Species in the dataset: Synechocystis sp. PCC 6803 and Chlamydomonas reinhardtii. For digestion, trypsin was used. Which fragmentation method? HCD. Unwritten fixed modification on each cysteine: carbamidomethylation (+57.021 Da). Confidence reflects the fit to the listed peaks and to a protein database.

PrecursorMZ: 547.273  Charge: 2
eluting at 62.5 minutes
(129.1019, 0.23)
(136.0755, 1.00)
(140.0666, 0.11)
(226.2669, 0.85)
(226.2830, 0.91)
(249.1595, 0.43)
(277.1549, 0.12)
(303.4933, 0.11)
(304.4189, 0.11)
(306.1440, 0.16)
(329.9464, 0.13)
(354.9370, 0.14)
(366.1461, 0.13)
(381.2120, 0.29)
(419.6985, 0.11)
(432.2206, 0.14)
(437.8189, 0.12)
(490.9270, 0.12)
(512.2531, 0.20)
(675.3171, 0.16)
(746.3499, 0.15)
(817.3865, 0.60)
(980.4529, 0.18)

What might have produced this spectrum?
1. IYAAYMAYK | 99%

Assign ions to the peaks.
y1-H2O 129.1019, Y immonium 136.0755, a2 249.1595, b2 277.1549, internal YAA 306.1440, internal AYM 366.1461, y3 381.2120, y4 512.2531, y5 675.3171, y6 746.3499, y7 817.3865, y8 980.4529